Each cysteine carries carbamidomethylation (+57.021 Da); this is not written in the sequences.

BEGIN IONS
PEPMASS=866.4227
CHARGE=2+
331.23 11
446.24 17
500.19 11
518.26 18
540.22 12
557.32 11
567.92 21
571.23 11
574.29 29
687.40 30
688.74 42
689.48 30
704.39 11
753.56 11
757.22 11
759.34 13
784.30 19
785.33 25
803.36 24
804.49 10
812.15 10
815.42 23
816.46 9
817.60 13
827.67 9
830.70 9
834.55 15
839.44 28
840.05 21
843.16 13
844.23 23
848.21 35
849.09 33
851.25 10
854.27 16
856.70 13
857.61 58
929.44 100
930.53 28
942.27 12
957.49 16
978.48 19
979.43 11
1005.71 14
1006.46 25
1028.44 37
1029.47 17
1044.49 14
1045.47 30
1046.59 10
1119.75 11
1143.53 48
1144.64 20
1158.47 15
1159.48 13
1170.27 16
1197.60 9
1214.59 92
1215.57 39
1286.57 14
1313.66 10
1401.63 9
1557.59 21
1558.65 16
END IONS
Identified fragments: 331.23 = y3, 446.24 = y4, 574.29 = y5, 687.40 = y6, 815.42 = y7, 929.44 = y8, 1028.44 = y9, 1143.53 = y10, 1214.59 = y11, 1313.66 = y12, 518.26 = b5, 704.39 = b7, 803.36 = b8, 1045.47 = b10, 1158.47 = b11, 1286.57 = b12, 1401.63 = b13, 1557.59 = b15, 557.32 = y5-NH3, 1197.60 = y11-NH3, 500.19 = b5-H2O, 571.23 = b6-H2O, 785.33 = b8-H2O, 857.61 = p-H2O++, 804.49 = b8 isotope, 816.46 = y7 isotope, 930.53 = y8 isotope, 1029.47 = y9 isotope, 1046.59 = b10 isotope, 1144.64 = y10 isotope, 1159.48 = b11 isotope, 1215.57 = y11 isotope, 1558.65 = b15 isotope
First choice: AMDTVADVNQLQDGVR, probability 99%
Modifications: none
Chemical formula: C70H118N22O27S
Precursor error: +2.9 ppm
Share of listed intensity explained: 60%
Bonds covered: 11 of 15
From protein: Alanine--tRNA ligase (CGI_10026971, K1QT13)
Taxon: Magallana gigas
Measured neutral mass: 1730.831 Da

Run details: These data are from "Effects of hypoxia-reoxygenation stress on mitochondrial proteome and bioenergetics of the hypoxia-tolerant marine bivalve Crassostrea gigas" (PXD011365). The biological material was derived from Magallana gigas. Sample details: material: gill mitochondria; extract: phosphoprotein-enriched mitochondrial proteins. The peptides come from proteins digested with trypsin. Low-resolution MS/MS; allow 0.5 m/z on fragment masses.